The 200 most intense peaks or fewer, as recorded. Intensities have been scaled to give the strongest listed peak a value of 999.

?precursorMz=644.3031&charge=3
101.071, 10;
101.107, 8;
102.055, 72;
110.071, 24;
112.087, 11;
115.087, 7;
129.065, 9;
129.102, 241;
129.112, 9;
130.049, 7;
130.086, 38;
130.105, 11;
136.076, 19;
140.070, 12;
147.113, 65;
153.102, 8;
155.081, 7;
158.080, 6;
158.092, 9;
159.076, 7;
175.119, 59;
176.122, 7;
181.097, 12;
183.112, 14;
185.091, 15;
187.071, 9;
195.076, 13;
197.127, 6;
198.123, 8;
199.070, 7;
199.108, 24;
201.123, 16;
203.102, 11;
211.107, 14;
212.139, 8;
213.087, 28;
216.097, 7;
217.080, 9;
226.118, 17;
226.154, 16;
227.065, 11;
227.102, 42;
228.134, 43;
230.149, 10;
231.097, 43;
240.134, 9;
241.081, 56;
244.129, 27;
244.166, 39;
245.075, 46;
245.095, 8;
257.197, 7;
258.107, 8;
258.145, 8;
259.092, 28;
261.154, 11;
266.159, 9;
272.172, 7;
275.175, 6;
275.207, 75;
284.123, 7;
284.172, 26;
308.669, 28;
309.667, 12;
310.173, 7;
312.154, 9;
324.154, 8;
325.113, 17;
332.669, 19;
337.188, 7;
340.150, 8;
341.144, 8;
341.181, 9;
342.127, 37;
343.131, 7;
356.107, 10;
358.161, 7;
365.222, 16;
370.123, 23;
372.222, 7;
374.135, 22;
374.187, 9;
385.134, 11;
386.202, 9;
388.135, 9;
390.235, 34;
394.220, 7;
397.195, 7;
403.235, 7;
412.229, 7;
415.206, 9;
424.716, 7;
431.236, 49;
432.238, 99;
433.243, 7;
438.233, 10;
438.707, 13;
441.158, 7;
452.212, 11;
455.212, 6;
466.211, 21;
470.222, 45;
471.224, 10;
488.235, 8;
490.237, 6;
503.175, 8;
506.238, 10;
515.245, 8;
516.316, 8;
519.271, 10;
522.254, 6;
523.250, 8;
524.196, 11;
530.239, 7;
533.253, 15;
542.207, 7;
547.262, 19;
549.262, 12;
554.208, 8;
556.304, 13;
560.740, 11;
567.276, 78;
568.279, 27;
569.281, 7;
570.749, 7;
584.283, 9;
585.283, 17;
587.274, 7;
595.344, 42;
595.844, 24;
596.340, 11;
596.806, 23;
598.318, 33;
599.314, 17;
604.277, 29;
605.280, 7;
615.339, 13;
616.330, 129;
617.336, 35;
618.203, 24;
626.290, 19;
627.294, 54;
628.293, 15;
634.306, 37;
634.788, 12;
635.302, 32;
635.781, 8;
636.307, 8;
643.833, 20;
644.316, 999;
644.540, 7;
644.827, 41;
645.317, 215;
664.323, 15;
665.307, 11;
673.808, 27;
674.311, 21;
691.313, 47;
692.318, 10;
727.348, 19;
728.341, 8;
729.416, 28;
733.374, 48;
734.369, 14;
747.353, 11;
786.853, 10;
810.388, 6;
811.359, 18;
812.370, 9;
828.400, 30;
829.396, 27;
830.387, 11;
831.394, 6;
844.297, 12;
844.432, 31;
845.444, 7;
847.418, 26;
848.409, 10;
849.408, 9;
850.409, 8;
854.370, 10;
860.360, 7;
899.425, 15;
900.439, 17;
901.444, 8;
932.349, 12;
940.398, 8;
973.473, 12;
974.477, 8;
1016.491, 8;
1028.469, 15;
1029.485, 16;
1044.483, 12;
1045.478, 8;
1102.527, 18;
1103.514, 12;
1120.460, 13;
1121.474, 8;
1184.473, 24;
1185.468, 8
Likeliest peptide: ETKPEPM[+15.9949]EEDLPEN[+0.9840]KK 0.98
Mods: oxidation on M7 and deamidation on N14
Theoretical neutral mass: 1929.8877 Da
Explained intensity: 29%
Bond coverage: 12 of 15
Protein's organism: Homo sapiens
Precursor neutral mass: 1929.887 Da
Stretches of unproven order: E1-T2, P4-E5, P6-M7
Explained peaks: 101.107 = imm K; 102.055 = a1; 129.102 = y1-H2O; 130.086 = y1-NH3; 147.113 = y1; 203.102 = a2; 213.087 = b2-H2O; 231.097 = b2; 257.197 = y2-H2O; 275.207 = y2; 308.669 = y5²⁺; 324.154 = PEP internal; 332.669 = b6-H2O²⁺; 340.150 = EDL-H2O internal; 341.181 = b3-H2O; 342.127 = PEN[+0.9840] internal; 343.131 = PEN[+0.9840] internal+i; 358.161 = EDL internal; 372.222 = y3-H2O; 374.135 = EPM[+15.9949] internal; 390.235 = y3; 438.233 = b4-H2O; 455.212 = EDLP internal; 470.222 = PEN[+0.9840]K internal; 471.224 = PEN[+0.9840]K internal+i; 519.271 = y4; 567.276 = b5-H2O; 568.279 = b5-H2O+i; 569.281 = b5-H2O+2i; 585.283 = b5; 598.318 = y5-H2O; 599.314 = y5-NH3; 616.330 = y5; 617.336 = y5+i; 618.203 = PM[+15.9949]EED internal; 664.323 = b6-H2O; 665.307 = b6-NH3; 673.808 = y11²⁺; 674.311 = y11²⁺+i; 729.416 = y6; 786.853 = y13²⁺; 811.359 = b7-H2O; 844.432 = y7; 940.398 = b8-H2O; 973.473 = y8; 974.477 = y8+i; 1102.527 = y9; 1184.473 = b10-H2O; 1185.468 = b10-H2O+i

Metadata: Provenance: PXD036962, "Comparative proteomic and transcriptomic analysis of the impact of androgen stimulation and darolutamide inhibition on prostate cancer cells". The material is from Homo sapiens. Sample conditions: strain: VCaP; material: prostate cancer cell line. For digestion, trypsin was used. These are HCD spectra acquired on Q Exactive Plus.